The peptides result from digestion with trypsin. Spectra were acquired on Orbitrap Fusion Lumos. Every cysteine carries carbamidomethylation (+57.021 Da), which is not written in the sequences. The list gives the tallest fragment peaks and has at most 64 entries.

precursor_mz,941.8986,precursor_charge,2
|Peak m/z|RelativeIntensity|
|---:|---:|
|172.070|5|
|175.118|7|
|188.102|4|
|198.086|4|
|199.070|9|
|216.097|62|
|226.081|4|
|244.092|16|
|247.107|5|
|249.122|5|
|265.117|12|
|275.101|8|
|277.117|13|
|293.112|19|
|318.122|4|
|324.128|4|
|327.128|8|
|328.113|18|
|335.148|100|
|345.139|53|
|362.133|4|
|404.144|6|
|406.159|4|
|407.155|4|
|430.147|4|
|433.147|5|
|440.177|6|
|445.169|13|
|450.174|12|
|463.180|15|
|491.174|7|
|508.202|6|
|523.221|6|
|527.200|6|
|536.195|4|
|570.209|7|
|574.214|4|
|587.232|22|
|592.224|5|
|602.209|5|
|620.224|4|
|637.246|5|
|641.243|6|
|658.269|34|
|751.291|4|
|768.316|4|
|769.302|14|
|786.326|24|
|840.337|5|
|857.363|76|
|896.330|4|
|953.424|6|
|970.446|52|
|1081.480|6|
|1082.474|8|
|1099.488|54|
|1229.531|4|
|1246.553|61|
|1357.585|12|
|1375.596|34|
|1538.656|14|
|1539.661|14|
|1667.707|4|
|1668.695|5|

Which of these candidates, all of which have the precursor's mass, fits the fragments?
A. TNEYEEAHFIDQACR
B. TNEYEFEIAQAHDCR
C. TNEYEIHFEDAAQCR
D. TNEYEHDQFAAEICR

Which one? B, TNEYEFEIAQAHDCR. b and y ions matched to peaks: 10 for A, 17 for B, 10 for C and 11 for D.

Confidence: confident
Fragment ions: 175.12 (y1), 188.10 (a2), 198.09 (b2-H2O), 199.07 (b2-NH3), 216.10 (b2), 226.08 (NE-H2O internal), 244.09 (NE internal), 249.12 (EF-CO internal), 265.12 (EY-CO internal), 275.10 (EY-H2O internal), 277.12 (EF internal), 293.11 (EY internal), 318.12 (y2-NH3), 324.13 (AHD internal), 327.13 (b3-H2O), 328.11 (b3-NH3), 335.15 (y2), 345.14 (b3), 406.16 (EFE internal), 407.16 (NEY internal), 433.15 (y3-NH3), 440.18 (YEF internal), 450.17 (y3), 491.17 (b4-NH3), 508.20 (b4), 536.20 (NEYE internal), 570.21 (y4-NH3), 587.23 (y4), 637.25 (b5), 641.24 (y5-NH3), 658.27 (y5), 768.32 (y6-H2O), 769.30 (y6-NH3), 786.33 (y6), 840.34 (y7-NH3), 857.36 (y7), 896.33 (b7-NH3), 953.42 (y8-NH3), 970.45 (y8), 1081.48 (y9-H2O), 1082.47 (y9-H2O 13C), 1099.49 (y9), 1229.53 (y10-NH3), 1246.55 (y10), 1357.59 (y11-H2O), 1375.60 (y11), 1538.66 (y12), 1539.66 (y12 13C), 1667.71 (y13)